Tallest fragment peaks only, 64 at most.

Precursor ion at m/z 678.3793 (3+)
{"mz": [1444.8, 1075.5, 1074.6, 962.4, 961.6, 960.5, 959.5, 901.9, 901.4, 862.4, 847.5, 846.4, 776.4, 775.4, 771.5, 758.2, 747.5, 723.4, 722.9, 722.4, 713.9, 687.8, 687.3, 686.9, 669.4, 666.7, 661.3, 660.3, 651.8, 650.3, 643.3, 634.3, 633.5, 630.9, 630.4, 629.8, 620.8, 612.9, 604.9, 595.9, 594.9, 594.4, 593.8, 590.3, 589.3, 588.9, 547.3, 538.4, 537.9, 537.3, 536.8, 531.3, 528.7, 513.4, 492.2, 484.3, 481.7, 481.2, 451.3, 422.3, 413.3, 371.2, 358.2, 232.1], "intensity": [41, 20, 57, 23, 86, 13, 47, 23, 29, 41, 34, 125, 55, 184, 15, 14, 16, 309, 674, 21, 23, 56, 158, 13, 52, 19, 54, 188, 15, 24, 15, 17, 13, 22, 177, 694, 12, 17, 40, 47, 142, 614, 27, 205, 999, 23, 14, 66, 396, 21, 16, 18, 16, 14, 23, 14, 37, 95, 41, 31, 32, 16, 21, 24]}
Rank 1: (tmtpro)-TDLLDVLLADAPPYGR
Match confidence: 0.99
Alternative assignments: none found
Modifications: a TMTpro tag on the N-terminus; Chemical formula: C86[13C]7H150N20[15N]2O28; Theoretical neutral mass: 2032.1165 Da; Share of listed intensity explained: 77%; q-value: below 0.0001; From protein: Uncharacterized protein (KY5_0196, A0A291Q141); Protein's organism: Streptomyces formicae; Order not fixed by the main ion series: T1-L3, L4-D5, P13-Y14, G15-R16
Ions assigned: 589.3 is y5; 629.8 is b9(2+); 722.9 is b11(2+); 594.4 is b8(2+); 537.9 is b7(2+); 590.3 is y5+i; 660.3 is y6; 775.4 is y7; 687.3 is b10(2+); 846.4 is y8; 481.2 is b6(2+); 961.6 is b6; 1074.6 is b7; 776.4 is y7+i; 661.3 is y6+i; 959.5 is y9; 1444.8 is b11; 862.4 is b5; 847.5 is y8+i; 901.4 is b14(2+); 232.1 is y2; 492.2 is y4; 713.9 is b11-18(2+); 962.4 is b6+i; 537.3 is y10(2+); 1075.5 is b7+i; 634.3 is b3; 960.5 is y9+i

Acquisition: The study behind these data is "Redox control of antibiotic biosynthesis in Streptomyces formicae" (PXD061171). The sample was taken from Streptomyces formicae. The sample: material: whole-cell biomass; medium: SFM agar; time: 5 days growth. Digestion of the proteins employed trypsin. Instrument used: Orbitrap Eclipse. Fragmentation used: CID. Fragment masses are of low resolution, good to about 0.5 m/z.